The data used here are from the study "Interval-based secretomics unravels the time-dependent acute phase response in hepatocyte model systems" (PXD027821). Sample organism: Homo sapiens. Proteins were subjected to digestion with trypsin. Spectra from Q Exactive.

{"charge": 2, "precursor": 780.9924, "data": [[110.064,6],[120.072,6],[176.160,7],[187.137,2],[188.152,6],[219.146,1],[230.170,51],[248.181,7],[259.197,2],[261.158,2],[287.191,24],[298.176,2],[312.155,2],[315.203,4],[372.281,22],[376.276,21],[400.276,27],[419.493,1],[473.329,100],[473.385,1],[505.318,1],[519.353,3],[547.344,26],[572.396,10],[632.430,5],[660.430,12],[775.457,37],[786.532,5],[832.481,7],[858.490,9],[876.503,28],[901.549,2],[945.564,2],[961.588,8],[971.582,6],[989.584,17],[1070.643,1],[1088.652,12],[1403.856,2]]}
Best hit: (tmt)-GIFLDTIVPK(tmt)
Probability: 99%
Molecular formula: C69[13C]8H127N13[15N]2O18; Mass error: +0.6 ppm; Intensity explained: 88%; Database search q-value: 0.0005; From protein: Bone morphogenetic protein 1 (BMP1, P13497); Position in protein: 280-289; Observed mass: 1559.970 Da
Peak identities: y1 (376.28), y2 (473.33), y3 (572.40), y5 (786.53), y6 (901.55), b1 (287.19), b2 (400.28), b3 (547.34), b4 (660.43), b5 (775.46), b6 (876.50), b7 (989.58), b8 (1088.65), b6-H2O (858.49), b7-H2O (971.58), b8-H2O (1070.64), a1 (259.20), a2 (372.28), a3 (519.35), a4 (632.43), a7 (961.59), internal IF (261.16), tag ion (230.17)